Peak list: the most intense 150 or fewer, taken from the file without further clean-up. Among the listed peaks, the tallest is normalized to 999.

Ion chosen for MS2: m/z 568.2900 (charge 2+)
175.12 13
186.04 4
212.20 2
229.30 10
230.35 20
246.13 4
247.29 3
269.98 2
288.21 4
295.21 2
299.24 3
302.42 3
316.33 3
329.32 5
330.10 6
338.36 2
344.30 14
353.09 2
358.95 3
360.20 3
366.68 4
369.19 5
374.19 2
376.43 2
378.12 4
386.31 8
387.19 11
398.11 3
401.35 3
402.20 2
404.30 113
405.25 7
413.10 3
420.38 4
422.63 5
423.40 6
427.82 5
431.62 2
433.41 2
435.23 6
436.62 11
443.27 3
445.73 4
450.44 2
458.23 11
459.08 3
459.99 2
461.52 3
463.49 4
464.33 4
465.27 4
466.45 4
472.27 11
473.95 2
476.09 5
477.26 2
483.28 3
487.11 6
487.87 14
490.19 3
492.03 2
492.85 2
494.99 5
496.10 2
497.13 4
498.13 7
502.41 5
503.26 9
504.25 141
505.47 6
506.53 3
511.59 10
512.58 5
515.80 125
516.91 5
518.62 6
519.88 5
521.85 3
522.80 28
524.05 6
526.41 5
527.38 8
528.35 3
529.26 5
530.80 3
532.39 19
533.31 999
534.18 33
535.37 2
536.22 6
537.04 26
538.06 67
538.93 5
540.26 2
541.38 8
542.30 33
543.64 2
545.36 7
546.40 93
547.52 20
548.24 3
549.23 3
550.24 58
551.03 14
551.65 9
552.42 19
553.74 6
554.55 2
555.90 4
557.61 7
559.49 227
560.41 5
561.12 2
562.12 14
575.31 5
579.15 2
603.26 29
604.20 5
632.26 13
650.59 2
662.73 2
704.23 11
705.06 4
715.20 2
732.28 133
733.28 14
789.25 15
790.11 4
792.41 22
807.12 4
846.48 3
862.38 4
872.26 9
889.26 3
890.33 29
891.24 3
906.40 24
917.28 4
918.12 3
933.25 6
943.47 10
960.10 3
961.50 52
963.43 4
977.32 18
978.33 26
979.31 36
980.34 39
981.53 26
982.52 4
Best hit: [+229.1629]-NC[+57.0215]VEGTAR
Reliability: almost certain
Modified residues: a TMT 6/10/11-plex tag on the N-terminus and carbamidomethylation on C2
Formula: C42[13C]4H79N14[15N]O16S
Precursor error: +0.0 ppm
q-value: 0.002
Specificity: one end was not made by the enzyme
Order taken from the database: G5-T6
Identified fragments: y4 (404.30); y4 M+1 (405.25); b2 (504.25); y5 (533.31); y5 M+1 (534.18); prec-H2O(2+) (559.49); b3 (603.26); b3 M+1 (604.20); b4 (732.28); b4 M+1 (733.28); y7 (792.41); b6 (890.33); b6 M+1 (891.24); b7 (961.50)

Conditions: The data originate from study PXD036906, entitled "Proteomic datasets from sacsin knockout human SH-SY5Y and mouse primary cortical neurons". Species of origin: Mus musculus. Enzymatic digestion was performed using trypsin. Fragmentation used: CID. MS2 resolution: low (0.5 m/z tolerance).